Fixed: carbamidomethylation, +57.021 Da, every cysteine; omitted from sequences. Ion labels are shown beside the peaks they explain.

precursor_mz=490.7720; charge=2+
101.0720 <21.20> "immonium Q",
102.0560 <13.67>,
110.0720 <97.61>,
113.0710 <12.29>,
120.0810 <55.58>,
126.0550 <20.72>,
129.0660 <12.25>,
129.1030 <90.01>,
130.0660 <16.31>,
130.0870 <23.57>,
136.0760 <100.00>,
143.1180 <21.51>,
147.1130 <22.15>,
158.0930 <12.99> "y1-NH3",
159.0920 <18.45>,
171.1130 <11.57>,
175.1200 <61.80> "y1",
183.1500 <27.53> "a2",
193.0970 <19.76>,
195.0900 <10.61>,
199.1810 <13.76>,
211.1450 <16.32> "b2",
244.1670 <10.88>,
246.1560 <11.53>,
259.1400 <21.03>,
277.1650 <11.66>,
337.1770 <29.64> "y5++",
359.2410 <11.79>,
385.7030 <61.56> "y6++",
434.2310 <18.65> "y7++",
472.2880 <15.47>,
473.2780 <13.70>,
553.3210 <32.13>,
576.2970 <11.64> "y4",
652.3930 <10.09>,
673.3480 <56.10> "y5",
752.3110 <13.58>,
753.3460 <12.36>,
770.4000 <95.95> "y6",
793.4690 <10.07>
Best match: IPPPQCLR [very high]
PTMs: only the fixed ones
Theoretical neutral mass: 979.5273 Da
Matched intensity: 36%
Backbone bonds with an ion: 5 of 7
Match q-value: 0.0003
Precursor neutral mass: 979.529 Da

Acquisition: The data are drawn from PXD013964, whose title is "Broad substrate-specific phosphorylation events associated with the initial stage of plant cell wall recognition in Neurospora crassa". The sample originates from Neurospora crassa. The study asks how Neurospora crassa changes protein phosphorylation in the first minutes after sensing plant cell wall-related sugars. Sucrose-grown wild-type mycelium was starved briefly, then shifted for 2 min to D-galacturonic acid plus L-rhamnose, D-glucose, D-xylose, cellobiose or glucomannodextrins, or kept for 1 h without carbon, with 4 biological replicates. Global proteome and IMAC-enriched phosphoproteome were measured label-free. Sample details: strain: FGSC 2489; genotype: wild type; medium: Vogel's salts, pre-grown on 2% sucrose; treatment: cellobiose; dose: 0.5%; time: 2 minute. The peptides result from digestion with trypsin. The data come from Q Exactive.